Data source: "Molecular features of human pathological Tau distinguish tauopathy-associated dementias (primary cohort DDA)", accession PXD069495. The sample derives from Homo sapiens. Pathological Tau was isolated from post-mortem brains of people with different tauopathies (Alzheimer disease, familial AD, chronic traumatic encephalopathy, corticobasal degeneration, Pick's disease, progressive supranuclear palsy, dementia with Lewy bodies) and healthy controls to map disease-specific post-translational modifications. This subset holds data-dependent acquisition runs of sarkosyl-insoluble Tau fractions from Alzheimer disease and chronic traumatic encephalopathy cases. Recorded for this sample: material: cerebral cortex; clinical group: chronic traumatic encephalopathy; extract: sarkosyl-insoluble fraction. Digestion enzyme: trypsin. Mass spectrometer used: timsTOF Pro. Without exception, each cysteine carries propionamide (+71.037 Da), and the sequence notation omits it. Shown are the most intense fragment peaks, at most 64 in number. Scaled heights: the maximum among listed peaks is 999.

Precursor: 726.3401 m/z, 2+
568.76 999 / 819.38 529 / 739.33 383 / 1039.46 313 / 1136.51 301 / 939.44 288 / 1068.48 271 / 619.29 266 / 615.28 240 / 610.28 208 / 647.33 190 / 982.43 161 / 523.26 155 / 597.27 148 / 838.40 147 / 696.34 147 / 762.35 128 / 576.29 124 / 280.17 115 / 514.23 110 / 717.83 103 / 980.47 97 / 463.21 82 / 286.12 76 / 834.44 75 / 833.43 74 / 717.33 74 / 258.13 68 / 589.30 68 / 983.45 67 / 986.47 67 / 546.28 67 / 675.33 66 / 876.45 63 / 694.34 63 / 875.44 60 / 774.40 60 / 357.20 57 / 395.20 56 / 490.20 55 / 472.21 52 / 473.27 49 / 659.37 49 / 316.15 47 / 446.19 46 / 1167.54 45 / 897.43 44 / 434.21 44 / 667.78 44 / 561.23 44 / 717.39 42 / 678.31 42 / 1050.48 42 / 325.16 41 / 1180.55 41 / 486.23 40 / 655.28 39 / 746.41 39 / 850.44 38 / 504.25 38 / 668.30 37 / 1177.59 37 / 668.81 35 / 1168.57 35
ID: VDTPGYGDAINCR - 0.99
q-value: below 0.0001 | Protein match: Septin-2 (SEPTIN2, Q15019) | Location: 100-112 | Species: Homo sapiens | Order taken from the database: V1-D2, N11-R13
Ions assigned:
568.76,y(10)++
819.38,y(7)
1039.46,y(9)
1136.51,y(10)
619.29,y(11)++
615.28,b(6)-H2O
647.33,y(5)
982.43,y(8)
762.35,y(6)
576.29,y(4)
717.83,p-H2O++ M+1
463.21,y(3)
717.33,p-H2O++
490.20,internal PGYGD
316.15,b(3)
561.23,internal PGYGDA